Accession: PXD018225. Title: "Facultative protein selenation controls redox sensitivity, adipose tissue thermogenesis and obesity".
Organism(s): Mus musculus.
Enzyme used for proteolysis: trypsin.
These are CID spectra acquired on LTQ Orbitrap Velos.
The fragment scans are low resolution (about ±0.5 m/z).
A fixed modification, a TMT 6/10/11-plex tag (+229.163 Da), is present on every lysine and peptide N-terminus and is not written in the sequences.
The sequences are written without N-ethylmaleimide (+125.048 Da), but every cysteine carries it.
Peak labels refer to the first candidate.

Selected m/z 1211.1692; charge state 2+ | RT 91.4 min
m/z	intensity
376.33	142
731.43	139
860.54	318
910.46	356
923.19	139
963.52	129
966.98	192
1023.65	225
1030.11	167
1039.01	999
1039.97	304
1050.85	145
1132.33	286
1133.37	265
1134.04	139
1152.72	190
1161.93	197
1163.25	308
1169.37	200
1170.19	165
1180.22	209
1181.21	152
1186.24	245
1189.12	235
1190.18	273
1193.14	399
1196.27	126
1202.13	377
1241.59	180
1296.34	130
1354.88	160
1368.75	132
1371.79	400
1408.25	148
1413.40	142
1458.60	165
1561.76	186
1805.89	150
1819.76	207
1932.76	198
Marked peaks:
  376.33 y1 +K
  731.43 y4 +ELI
  860.54 y5 +E
  1371.79 y10
  1458.60 y11 +S
  1805.89 y14 +VTF
  1039.01 y16^2+ +RD
  963.52 b6
  1561.76 b12
  1819.76 b14 +EE
  910.46 b14^2+
  1932.76 b15 +L
  966.98 b15^2+
  1023.65 b16^2+ +I
  1030.11 y16-18^2+
  1202.13 parent-18^2+
Best match: DRDVTFSPATIEEELIK
Confidence in the match: confident
Modifications: only the fixed ones
Chemical formula: C102[13C]8H179N23[15N]2O35
Intensity explained: 47%
Backbone bonds with an ion: 9 of 16
Source protein: Mesencephalic astrocyte-derived neurotrophic factor (Manf, Q9CXI5)
Residues: 43-59
Protein's organism: Mus musculus
Observed mass: 2420.324 Da